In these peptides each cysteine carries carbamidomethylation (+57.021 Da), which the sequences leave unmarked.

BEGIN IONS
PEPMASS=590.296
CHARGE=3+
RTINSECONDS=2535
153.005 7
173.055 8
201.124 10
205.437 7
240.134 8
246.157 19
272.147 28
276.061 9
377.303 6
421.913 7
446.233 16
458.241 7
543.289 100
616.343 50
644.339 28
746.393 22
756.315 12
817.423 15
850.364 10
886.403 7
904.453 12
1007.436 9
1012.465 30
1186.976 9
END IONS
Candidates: {"KQPSPTEEDLTPAEAR": 0.90}
Mods: none
Molecular formula: C74H121N21O29
Monoisotopic mass: 1767.8639 Da
Explained intensity: 53%
Bonds covered: 5 of 15
Peptide ends: one end was not made by the enzyme
Residues the ladder does not order: K1-D9, A13-E14, A15-R16
Peaks accounted for: {"b2-NH3": 240.13, "y2": 246.16, "y5^2": 272.15, "y4": 446.23, "y5": 543.29, "y6": 644.34, "b9": 1012.47}

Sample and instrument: The study covers Ramazzottius varieornatus and Hypsibius exemplaris. Sample details: material: storage cells; treatment: starved 48 h. The proteins were cleaved with trypsin. Instrument: Orbitrap Exploris 480; fragmentation: HCD.